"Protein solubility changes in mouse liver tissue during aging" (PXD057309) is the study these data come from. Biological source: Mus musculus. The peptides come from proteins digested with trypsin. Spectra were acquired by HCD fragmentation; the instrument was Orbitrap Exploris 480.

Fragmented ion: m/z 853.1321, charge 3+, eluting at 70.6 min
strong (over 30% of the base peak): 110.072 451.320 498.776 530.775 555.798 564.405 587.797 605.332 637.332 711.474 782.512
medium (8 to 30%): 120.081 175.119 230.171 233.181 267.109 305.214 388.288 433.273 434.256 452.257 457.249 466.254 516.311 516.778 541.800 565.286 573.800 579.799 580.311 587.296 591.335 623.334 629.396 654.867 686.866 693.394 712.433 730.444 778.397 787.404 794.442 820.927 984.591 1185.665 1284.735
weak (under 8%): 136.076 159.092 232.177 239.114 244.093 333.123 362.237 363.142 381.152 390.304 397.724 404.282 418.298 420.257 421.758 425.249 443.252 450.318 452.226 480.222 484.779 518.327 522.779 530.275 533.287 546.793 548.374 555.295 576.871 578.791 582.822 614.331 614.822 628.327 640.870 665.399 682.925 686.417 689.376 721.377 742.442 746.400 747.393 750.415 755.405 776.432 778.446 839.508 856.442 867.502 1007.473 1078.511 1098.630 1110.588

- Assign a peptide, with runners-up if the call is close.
  (+304.21)-GAM(+15.99)LTHENVVSNMAAFLK(+304.21), 0.99

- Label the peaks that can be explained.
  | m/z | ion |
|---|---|
| 587.797 | b8 2+ |
| 451.320 | y1 |
| 110.072 | imm H |
| 637.332 | b9 2+ |
| 564.405 | y2 |
| 530.775 | b7 2+ |
| 711.474 | y3 |
| 782.512 | y4 |
| 305.214 | intact tag |
| 794.442 | b5 |
| 730.444 | b5-CH4SO |
| 466.254 | b6 2+ |
| 693.394 | b4 |
| 1185.665 | y8 |
| 580.311 | b3 |
| 457.249 | b6-H2O 2+ |
| 686.866 | b10 2+ |
| 120.081 | imm F |
| 629.396 | b4-CH4SO |
| 778.397 | b12-H2O 2+ |
| 267.109 | internal HE |
| 516.311 | b3-CH4SO |
| 984.591 | y6 |
| 433.273 | b2 |
| 787.404 | b12 2+ |
| 1284.735 | y9 |
| 721.377 | b11-H2O 2+ |
| 776.432 | b5-H2O |
| 381.152 | internal HEN |
| 239.114 | internal TH |
| 628.327 | b9-H2O 2+ |
| 1098.630 | y7 |
| 578.791 | b8-H2O 2+ |
| 480.222 | internal HENV |
| 1110.588 | b8-CH4SO |
| 867.502 | b6-CH4SO |
| 362.237 | b1 |
| 244.093 | internal EN |
| 363.142 | internal HEN-H2O |
| 665.399 | a4 |
| 333.123 | internal SNM |

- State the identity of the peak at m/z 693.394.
  It is b4 at m/z 693.394: the first 4 residues (GAML), charge 1+.

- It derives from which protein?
  Long-chain-fatty-acid--CoA ligase 5 (Acsl5, Q8JZR0), residues 270 to 287.